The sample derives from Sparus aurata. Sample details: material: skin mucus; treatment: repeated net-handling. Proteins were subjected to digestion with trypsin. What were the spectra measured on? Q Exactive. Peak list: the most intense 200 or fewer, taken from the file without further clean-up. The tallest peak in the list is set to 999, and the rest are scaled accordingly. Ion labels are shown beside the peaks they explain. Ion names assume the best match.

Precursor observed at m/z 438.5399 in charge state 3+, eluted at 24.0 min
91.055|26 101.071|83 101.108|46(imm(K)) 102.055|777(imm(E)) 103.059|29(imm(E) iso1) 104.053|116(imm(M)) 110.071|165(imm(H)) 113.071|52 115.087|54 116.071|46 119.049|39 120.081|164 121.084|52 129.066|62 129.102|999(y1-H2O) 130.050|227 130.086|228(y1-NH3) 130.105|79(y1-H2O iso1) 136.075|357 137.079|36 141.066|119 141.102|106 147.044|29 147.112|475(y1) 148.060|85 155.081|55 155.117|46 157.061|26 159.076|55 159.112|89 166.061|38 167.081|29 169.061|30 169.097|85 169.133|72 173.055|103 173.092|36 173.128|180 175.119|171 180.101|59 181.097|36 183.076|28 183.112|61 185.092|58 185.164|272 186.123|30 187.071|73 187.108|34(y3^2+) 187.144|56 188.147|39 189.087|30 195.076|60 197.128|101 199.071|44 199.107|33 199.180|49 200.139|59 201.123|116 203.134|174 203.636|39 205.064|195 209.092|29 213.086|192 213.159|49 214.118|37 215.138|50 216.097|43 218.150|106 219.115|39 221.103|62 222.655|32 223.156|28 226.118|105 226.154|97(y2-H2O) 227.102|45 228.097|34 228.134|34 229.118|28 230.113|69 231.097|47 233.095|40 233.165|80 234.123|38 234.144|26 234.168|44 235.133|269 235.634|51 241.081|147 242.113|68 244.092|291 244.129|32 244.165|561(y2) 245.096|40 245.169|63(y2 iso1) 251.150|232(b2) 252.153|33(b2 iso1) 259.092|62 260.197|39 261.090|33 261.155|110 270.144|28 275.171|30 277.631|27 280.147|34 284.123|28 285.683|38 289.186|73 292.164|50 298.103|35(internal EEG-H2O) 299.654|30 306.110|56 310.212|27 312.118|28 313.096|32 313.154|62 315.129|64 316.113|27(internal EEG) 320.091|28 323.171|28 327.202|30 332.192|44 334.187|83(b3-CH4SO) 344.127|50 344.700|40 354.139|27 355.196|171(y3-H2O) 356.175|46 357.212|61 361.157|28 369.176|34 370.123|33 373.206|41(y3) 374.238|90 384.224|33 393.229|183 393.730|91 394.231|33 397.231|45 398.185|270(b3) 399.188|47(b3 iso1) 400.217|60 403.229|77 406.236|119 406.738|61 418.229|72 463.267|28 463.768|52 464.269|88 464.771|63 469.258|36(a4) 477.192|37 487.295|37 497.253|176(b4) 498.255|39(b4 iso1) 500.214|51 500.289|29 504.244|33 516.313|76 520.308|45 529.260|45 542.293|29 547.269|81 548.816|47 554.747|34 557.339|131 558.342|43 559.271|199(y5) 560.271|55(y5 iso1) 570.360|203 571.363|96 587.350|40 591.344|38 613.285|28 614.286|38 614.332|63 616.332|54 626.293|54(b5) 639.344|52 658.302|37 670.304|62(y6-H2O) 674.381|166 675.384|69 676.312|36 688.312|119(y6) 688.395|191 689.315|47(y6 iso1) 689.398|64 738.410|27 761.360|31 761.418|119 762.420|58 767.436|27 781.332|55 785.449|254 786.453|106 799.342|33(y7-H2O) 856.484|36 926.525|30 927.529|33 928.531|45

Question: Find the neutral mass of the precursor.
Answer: Using (m/z − 1.00728) × 3, the mass is 1312.598 Da.

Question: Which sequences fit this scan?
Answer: {"LHM[+15.9949]VEEGEEPK": "almost certain"}

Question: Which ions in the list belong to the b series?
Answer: b2, b3, b4 and b5.

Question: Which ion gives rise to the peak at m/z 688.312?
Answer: m/z: 688.312 | Ion: y6 | Description: the last 6 residues (EGEEPK), charge 1+